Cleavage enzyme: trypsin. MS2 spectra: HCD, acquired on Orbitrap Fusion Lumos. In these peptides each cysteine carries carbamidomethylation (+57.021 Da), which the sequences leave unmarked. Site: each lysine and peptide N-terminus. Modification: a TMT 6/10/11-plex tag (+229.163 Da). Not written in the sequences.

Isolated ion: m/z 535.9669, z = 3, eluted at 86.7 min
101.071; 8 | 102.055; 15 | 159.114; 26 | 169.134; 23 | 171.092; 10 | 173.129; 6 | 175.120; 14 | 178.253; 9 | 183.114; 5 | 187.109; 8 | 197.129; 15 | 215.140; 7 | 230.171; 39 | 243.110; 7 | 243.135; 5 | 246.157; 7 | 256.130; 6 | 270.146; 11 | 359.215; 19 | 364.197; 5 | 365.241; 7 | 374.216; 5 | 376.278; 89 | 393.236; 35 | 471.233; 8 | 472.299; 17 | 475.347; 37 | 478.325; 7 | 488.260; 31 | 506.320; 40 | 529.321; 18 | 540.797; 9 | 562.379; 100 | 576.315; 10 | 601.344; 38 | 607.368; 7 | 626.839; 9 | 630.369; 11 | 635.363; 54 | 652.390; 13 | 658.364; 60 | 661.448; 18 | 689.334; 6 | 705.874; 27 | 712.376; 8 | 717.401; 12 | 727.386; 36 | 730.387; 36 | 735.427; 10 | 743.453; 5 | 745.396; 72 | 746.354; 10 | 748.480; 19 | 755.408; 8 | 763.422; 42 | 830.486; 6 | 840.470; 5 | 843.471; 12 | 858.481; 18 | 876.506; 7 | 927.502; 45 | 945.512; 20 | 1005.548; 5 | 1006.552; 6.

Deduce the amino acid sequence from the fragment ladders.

Precursor (3+) at m/z 535.9669: neutral mass 1604.879 Da.

y ladder, starting at 19.018 for water plus a proton, read from the C-terminus:
y1 175.120: +156.102 = R
y2 246.157: +71.037 = A
y3 374.216: +128.059 = Q
y4 488.260: +114.044 = N
y5 601.344: +113.084 = L/I
y6 730.387: +129.043 = E
y7 843.471: +113.084 = L/I
The last y ion falls 762.42 short of MH+, which corresponds to an open gap

Take a proton (1.007) as the start and read the b series from the N-terminus:
b1 393.236: +392.229 = Y with the terminal +229.16
b2 506.320: +113.084 = L/I
b3 635.363: +129.043 = E
b4 763.422: +128.059 = Q
b5 876.506: +113.084 = L/I
b6 1005.548: +129.042 = E

Match: YLEQLEINQAR, calculated mass 1604.873 Da. The mass differences alone cannot distinguish L from I.

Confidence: 99%
Ions assigned:
  101.07 imm(Q)
  102.06 imm(E)
  175.12 y1
  230.17 intact tag
  246.16 y2
  365.24 a1
  374.22 y3
  393.24 b1
  471.23 y4-NH3
  478.33 a2
  488.26 y4
  506.32 b2
  601.34 y5
  607.37 a3
  635.36 b3
  712.38 y6-H2O
  730.39 y6
  735.43 a4
  763.42 b4
  843.47 y7
  876.51 b5
  1005.55 b6
  1006.55 b6 isotope
Looks chimeric with: EIGESLSVSVK [z=3] - y1 376.28, b2 472.30, y2 475.35, b3 529.32, y3 562.38, b4 658.36, y4 661.45, b5 745.40, y5 748.48, b6 858.48, b7 945.51